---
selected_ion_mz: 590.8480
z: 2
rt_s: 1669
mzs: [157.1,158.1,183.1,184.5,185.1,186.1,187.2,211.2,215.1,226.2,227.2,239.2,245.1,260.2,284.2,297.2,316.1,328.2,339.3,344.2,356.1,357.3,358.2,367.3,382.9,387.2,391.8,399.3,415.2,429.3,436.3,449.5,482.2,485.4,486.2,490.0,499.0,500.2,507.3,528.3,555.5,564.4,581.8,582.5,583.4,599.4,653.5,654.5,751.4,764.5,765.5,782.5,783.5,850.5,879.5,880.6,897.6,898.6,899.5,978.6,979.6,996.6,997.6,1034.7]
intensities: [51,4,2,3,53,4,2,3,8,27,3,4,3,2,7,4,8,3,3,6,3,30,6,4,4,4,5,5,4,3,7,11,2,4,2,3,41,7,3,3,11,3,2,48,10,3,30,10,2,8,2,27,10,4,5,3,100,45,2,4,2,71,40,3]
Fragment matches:
- 260.2: y2+ +LK
- 357.3: y3+ +P
- 485.4: y4+ +K
- 582.5: y5+ +P
- 653.5: y6+ +A
- 782.5: y7+ +E
- 391.8: y7++
- 897.6: y8+ +D
- 449.5: y8++
- 996.6: y9+ +V
- 499.0: y9++
- 555.5: y10++ +L
- 185.1: b2+ +AL
- 284.2: b3+ +V
- 399.3: b4+ +D
- 528.3: b5+ +E
- 599.4: b6+ +A
- 1034.7: b10+
- 339.3: y3-H2O+
- 564.4: y5-H2O+
- 764.5: y7-H2O+
- 879.5: y8-H2O+
- 978.6: y9-H2O+
- 157.1: a2+
- 358.2: y3+ isotope
- 583.4: y5+ isotope
- 654.5: y6+ isotope
- 783.5: y7+ isotope
- 898.6: y8+ isotope
- 997.6: y9+ isotope
Best hit: ALVDEAPKPLK, 99%
Monoisotopic mass: 1179.6863 Da
Precursor error: -4.1 ppm
Intensity explained: 81%
Backbone bonds with an ion: 10 of 10
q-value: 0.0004
Measured neutral mass: 1179.681 Da

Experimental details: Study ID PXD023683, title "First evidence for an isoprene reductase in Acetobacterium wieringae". Sample conditions: organism: enrichment culture (Acetobacterium wieringae and Comamonas sp.); material: cells; medium: H2/bicarbonate minimal medium; treatment: no isoprene; time: 10 days. Digestion of the proteins employed trypsin. These are HCD spectra acquired on Orbitrap Fusion Lumos. Fragment masses are of low resolution, good to about 0.5 m/z.